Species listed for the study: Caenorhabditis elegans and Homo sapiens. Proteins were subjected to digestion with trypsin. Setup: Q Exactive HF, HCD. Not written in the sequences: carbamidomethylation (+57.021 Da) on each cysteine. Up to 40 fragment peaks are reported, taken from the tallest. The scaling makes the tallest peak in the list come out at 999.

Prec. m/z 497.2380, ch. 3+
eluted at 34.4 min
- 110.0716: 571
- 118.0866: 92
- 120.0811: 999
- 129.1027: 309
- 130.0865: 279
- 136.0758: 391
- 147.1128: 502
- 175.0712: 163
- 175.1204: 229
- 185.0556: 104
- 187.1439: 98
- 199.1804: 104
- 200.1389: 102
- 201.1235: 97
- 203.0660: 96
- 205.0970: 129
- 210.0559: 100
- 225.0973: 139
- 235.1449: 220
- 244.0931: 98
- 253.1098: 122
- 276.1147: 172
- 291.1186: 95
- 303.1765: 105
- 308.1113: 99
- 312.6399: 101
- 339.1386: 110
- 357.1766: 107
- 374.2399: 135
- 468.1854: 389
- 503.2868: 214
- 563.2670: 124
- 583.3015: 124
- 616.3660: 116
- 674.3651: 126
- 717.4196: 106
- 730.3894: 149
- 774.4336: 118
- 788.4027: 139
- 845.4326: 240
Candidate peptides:
#1 HSNEM[Oxidation]TGTIENIK: 0.99
Elemental formula: C60H100N18O24S
Matched intensity: 41%
Backbone bonds with an ion: 10 of 12
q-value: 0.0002
From protein: Uncharacterized protein C44B7.5 (C44B7.5, Q18594)
Location: 120-132
Species: Caenorhabditis elegans
Observed mass: 1488.692 Da
Order taken from the database: H1-S2, N11-I12
Peak identities:
- 110.0716: 571 "immonium H"
- 118.0866: 92 "none"
- 120.0811: 999 "none"
- 129.1027: 309 "y1-H2O"
- 130.0865: 279 "y1-NH3"
- 136.0758: 391 "none"
- 147.1128: 502 "y1"
- 175.0712: 163 "none"
- 175.1204: 229 "none"
- 185.0556: 104 "none"
- 187.1439: 98 "none"
- 199.1804: 104 "none"
- 200.1389: 102 "none"
- 201.1235: 97 "none"
- 203.0660: 96 "none"
- 205.0970: 129 "none"
- 210.0559: 100 "none"
- 225.0973: 139 "b2"
- 235.1449: 220 "none"
- 244.0931: 98 "none"
- 253.1098: 122 "none"
- 276.1147: 172 "none"
- 291.1186: 95 "none"
- 303.1765: 105 "none"
- 308.1113: 99 "b5 2+"
- 312.6399: 101 "none"
- 339.1386: 110 "b3"
- 357.1766: 107 "internal IEN"
- 374.2399: 135 "y3"
- 468.1854: 389 "b4"
- 503.2868: 214 "y4"
- 563.2670: 124 "none"
- 583.3015: 124 "none"
- 616.3660: 116 "y5"
- 674.3651: 126 "none"
- 717.4196: 106 "y6"
- 730.3894: 149 "none"
- 774.4336: 118 "y7"
- 788.4027: 139 "none"
- 845.4326: 240 "none"